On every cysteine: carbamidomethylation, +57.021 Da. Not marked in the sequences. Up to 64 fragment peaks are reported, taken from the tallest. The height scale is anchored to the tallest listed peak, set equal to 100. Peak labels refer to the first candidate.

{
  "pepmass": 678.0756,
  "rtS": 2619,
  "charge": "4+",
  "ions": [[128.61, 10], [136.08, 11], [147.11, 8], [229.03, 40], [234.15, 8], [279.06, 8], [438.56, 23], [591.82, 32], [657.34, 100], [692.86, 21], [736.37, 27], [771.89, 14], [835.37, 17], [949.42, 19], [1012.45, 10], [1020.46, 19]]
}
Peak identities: y1 (147.11); y2 (234.15); y13^2+ (657.34); y13^3+ (438.56); y14^2+ (692.86); y15^2+ (736.37); y16^2+ (771.89); b7-H2O (835.37); b9-H2O (949.42); b10-H2O (1020.46)
Putative peptide: EPENHFVGGAEASAPGEAGRPLNSTSK (confidence 60%)

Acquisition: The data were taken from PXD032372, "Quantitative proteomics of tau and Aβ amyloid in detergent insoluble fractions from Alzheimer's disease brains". The sample was prepared from Homo sapiens. Conditions of this sample: material: frontal cortex; clinical group: Alzheimer's disease. The peptides come from proteins digested with trypsin. The fragmentation method was HCD, and the measurements were made on Orbitrap Eclipse.